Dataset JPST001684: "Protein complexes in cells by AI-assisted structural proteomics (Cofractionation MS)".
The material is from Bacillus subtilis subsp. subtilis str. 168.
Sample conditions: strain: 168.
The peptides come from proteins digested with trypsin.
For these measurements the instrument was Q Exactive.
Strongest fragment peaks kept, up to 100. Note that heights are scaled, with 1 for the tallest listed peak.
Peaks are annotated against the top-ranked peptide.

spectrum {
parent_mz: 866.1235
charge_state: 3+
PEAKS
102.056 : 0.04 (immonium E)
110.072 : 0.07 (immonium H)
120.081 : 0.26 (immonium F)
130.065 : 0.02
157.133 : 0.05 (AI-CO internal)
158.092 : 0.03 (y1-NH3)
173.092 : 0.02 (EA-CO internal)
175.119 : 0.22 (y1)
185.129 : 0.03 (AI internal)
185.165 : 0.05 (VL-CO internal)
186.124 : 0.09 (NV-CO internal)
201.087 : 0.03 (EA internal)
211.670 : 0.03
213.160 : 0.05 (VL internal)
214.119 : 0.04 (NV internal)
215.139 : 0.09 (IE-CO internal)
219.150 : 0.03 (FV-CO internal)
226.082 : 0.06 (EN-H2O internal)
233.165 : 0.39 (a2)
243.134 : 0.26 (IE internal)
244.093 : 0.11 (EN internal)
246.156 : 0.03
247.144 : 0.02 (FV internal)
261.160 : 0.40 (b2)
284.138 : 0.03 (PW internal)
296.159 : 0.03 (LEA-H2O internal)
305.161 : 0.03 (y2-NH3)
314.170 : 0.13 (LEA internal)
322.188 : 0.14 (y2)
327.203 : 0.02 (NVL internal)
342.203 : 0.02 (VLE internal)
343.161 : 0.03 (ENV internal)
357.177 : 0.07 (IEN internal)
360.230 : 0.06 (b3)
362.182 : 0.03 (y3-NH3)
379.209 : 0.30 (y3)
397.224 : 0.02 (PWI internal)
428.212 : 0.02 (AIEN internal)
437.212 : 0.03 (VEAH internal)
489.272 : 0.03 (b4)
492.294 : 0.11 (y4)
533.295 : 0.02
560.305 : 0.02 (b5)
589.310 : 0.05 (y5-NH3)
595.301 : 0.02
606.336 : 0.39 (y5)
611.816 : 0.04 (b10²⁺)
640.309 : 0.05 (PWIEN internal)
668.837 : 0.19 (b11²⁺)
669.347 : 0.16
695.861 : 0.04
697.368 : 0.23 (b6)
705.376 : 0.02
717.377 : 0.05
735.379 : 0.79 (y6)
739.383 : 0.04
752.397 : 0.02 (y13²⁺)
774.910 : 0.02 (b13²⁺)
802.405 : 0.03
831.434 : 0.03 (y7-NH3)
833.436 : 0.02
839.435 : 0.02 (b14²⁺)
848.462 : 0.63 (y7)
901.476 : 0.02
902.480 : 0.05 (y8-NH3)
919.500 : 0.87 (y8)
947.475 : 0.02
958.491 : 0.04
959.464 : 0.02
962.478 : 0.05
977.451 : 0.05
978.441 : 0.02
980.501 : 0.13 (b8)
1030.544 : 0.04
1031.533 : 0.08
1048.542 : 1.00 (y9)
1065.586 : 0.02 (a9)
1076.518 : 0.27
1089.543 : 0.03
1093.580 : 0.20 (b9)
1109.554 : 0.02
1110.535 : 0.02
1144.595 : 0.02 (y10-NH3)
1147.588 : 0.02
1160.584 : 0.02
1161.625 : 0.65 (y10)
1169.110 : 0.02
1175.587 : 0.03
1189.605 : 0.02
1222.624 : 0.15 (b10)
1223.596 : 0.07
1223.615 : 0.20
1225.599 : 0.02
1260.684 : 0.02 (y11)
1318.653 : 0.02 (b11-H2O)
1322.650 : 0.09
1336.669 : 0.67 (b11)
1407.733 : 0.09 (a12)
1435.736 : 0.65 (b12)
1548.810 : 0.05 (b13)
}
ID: IFVEAHPWIENVLEAIENLGFR
How sure: 99%
Modified residues: none
Backbone bonds with an ion: 19 of 21
Protein's organism: Bacillus subtilis